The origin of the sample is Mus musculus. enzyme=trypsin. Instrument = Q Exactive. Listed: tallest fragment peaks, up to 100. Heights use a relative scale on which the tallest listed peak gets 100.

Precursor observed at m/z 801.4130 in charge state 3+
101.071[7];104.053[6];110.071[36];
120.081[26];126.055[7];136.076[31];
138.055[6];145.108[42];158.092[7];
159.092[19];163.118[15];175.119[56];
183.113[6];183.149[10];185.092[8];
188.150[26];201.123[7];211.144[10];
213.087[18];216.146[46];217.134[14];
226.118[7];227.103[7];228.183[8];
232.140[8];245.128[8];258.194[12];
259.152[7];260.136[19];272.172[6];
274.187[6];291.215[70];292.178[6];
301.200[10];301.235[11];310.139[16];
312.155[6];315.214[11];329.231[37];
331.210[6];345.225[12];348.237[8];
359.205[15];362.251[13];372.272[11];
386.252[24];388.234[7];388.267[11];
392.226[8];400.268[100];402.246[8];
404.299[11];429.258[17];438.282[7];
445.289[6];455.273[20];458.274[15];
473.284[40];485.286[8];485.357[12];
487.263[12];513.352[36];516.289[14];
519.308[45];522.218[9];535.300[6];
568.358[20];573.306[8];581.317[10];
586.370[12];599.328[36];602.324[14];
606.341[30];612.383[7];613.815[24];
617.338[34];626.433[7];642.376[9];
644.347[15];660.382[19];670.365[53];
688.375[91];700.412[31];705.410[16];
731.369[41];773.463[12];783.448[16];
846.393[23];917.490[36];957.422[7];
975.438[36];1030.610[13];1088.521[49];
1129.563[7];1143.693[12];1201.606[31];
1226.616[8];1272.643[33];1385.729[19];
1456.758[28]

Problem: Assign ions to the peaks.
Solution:
104.053 → M immonium
120.081 → F immonium
145.108 → intact tag
188.150 → a1+
216.146 → b1+
274.187 → y1-NH3+
291.215 → y1+
310.139 → internal-PPD
312.155 → internal-PDV
315.214 → b2+
386.252 → b3+
445.289 → a4+
455.273 → b4-H2O+
473.284 → b4+
519.308 → y3+
522.218 → internal-PPDPD
568.358 → b5-H2O+
586.370 → b5+
606.341 → y4+
613.815 → y10++
688.375 → y5-NH3+
700.412 → b6+
705.410 → y5+
783.448 → b7-H2O+
917.490 → y7+
1129.563 → y9+
1226.616 → y10+

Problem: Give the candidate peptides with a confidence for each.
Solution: [iTRAQ4plex]-AVASLNTPFMPPDPDVSPMK[iTRAQ4plex]
ID confidence: secure
Competing matches: none